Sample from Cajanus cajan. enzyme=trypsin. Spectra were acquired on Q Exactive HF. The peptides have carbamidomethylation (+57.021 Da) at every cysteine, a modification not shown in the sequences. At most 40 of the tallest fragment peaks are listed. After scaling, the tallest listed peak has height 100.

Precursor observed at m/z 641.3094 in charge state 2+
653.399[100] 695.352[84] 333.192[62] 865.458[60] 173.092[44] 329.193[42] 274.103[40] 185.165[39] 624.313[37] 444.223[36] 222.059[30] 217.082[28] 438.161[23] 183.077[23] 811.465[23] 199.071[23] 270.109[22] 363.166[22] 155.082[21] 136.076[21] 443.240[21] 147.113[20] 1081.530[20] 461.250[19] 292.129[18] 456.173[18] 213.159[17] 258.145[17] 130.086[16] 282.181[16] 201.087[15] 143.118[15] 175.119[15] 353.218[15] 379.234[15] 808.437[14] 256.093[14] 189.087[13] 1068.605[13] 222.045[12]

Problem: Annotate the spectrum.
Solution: y1 +K 147.113, y2 +W 333.192, y3 +Q 461.250, y4 +Y 624.313, y5 +A 695.352, y6 +I 808.437, y7 +G 865.458, y9 +SE 1081.530, b2 +EA 201.087, y1-NH3 130.086, y3-H2O 443.240, y3-NH3 444.223, b2-H2O 183.077, b3-H2O 270.109, b5-H2O 456.173, a2 173.092, internal SE-CO 189.087, internal SE-H2O 199.071, internal SE 217.082, internal SEG-H2O 256.093, internal SEG 274.103, internal YQ 292.129, internal AYQ 363.166, Y immonium 136.076

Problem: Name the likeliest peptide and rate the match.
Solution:
#1 EASEGIAYQWK 99%

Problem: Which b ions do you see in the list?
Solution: b2.

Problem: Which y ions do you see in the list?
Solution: y1, y2, y3, y4, y5, y6, y7 and y9.

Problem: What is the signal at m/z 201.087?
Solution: You are looking at b2 at m/z 201.087, which corresponds to the first 2 residues (EA), charge 1+.

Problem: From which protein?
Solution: PI-PLC X domain-containing protein At5g67130 family (KK1_013145, A0A151TIF2), residues 233 to 243.